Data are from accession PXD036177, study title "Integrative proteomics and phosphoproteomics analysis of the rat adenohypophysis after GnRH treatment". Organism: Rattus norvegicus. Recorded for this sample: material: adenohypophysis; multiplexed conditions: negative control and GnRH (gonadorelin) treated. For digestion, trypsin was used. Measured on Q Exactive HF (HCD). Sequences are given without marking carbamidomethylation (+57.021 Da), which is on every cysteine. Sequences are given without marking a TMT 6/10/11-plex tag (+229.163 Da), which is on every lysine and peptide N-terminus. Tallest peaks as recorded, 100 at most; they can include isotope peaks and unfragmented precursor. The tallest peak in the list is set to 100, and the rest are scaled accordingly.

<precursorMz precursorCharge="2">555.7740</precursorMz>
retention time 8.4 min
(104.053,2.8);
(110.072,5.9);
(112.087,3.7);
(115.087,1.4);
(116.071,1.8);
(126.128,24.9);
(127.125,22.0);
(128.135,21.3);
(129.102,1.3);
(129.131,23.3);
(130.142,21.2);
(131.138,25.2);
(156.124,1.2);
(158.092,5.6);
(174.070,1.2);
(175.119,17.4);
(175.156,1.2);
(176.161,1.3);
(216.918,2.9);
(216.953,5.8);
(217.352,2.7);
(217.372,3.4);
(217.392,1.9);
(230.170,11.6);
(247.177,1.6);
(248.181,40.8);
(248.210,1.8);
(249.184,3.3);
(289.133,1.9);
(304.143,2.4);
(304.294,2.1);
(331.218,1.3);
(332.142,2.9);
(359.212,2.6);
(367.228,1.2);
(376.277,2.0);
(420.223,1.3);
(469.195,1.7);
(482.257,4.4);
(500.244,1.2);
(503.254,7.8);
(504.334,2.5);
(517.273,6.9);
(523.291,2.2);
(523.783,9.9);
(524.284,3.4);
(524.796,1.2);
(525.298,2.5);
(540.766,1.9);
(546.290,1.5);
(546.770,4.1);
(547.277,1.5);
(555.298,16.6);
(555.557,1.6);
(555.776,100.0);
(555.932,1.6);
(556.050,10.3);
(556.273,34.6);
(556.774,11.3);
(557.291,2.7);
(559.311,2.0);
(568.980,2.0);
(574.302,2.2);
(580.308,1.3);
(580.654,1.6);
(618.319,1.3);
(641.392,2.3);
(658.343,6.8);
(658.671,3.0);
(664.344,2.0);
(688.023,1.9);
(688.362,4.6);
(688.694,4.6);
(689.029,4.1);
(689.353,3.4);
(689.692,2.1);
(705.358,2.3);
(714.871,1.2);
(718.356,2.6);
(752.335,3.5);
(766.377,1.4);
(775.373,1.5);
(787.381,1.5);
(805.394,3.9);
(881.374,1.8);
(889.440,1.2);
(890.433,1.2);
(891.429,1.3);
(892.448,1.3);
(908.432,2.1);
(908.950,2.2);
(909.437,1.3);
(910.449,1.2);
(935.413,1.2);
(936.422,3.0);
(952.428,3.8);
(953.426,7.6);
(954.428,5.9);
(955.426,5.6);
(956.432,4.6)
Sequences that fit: {"EGASGSSMR": 0.98}
Monoisotopic mass: 1109.5338 Da
Precursor mass error: -0.3 ppm
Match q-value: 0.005
Protein: Tetratricopeptide repeat protein 39B (Ttc39b, D3ZC96)
Position in protein: 276-284
Order taken from the database: G2-S4, G5-S6
Labelled peaks: 175.119 y1; 752.335 y8; 359.212 b1; 574.302 b4; 718.356 b6; 805.394 b7; 936.422 b8; 158.092 y1-NH3; 289.133 y2-NH3; 787.381 b7-H2O; 331.218 a1; 908.432 a8; 546.770 precursor-H2O++; 555.776 precursor++; 104.053 imm. M; 112.087 imm. R-NH3; 230.170 tag ion; 126.128 reporter ion; 127.125 reporter ion; 128.135 reporter ion; 129.131 reporter ion; 130.142 reporter ion; 131.138 reporter ion; 556.273 precursor++ M+1; 556.774 precursor++ M+2; 909.437 a8 M+1